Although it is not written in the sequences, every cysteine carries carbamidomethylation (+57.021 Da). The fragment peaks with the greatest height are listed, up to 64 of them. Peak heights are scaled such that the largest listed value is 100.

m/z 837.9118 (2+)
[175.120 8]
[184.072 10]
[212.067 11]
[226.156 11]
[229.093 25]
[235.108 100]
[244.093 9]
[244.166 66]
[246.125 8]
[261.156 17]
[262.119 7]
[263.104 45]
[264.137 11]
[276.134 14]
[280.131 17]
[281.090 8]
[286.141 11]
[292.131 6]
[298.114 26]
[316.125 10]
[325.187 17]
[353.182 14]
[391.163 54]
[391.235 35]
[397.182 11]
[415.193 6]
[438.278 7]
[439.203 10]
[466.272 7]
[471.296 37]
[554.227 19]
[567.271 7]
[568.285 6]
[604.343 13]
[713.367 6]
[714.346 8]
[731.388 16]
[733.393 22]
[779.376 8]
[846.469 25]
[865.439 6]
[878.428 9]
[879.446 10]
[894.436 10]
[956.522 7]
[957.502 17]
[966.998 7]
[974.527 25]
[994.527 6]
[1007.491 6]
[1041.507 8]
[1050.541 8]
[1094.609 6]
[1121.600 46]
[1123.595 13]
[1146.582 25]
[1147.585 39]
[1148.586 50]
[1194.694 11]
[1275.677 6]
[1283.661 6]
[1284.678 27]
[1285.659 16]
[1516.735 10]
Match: DFQYFQLENVFPK
Conf.: 0.99
PTMs: none; Chemical formula: C81H111N17O22; Mass error: +0.1 ppm; Intensity explained: 49%; Cleavages seen: 9 of 12; Order not shown by the fragments: D1-F2, N9-V10, P12-K13
Labelled peaks: 235.108 [a(2)+], 244.166 [y(2)+], 391.163 [b(3)+], 1121.600 [y(9)+], 263.104 [b(2)+], 391.235 [y(3)+], 1284.678 [y(10)+], 846.469 [y(7)+], 974.527 [y(8)+], 733.393 [y(6)+], 554.227 [b(4)+], 957.502 [y(8)-NH3+], 276.134 [int(FQ)], 604.343 [y(5)+], 226.156 [y(2)-H2O+], 264.137 [int(QY-CO)], 244.093 [int(EN)], 956.522 [y(8)-H2O+], 292.131 [int(QY)]

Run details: Conditions of this sample: organism: Plasmodium falciparum; strain: NF54; extract: streptavidin pull-down of biotinylated proteins; method: nanoLC-MS/MS Orbitrap Exploris 480 DDA positive mode. Digestion of the proteins employed trypsin. Fragmented by HCD.